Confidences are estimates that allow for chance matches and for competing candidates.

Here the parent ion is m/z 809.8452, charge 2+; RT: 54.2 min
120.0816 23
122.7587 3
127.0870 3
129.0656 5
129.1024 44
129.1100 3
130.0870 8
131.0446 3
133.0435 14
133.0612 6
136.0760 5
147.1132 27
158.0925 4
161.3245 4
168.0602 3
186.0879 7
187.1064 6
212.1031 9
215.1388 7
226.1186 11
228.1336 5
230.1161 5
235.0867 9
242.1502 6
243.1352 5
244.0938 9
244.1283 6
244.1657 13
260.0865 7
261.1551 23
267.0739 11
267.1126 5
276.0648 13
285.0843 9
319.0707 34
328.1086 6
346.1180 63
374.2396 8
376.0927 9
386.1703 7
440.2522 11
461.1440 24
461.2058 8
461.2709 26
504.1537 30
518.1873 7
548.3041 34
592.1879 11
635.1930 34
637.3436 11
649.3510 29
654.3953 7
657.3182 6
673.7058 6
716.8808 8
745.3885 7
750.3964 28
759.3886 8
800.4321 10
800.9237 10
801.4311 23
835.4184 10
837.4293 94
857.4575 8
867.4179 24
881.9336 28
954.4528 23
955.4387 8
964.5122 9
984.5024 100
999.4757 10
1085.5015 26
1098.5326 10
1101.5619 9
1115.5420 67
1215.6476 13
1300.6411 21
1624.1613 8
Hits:
1. (+43.01)-DC(+57.02)GQMFSTTSSLNK, very high, 99%
Modifications: carbamylation on the N-terminus and carbamidomethylation on C2; Theoretical neutral mass: 1617.6763 Da; Precursor mass error: -0.3 ppm; Share of listed intensity explained: 57%; Bonds covered: 12 of 13; Precursor neutral mass: 1617.676 Da
Fragment assignments:
147.1132  y1
261.1551  y2
374.2396  y3
461.2709  y4
548.3041  y5
649.3510  y6
750.3964  y7
837.4293  y8
984.5024  y9
1115.5420  y10
319.0707  b2
376.0927  b3
504.1537  b4
635.1930  b5
129.1024  y1-H2O
130.0870  y1-NH3
244.1283  y2-NH3
131.0446  a1
158.0925  int GQ-CO
186.0879  int GQ
228.1336  int LN
346.1180  int C(+57.02)GQ
120.0816  F immonium
133.0435  C(cam) immonium

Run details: Species of origin: Homo sapiens. The sample: strain: U2OS; treatment: hydroxyurea; time: 24 h; extract: His10-SUMO-2 conjugate purification (denaturing). The peptides come from proteins digested with trypsin. Fragmentation technique: HCD.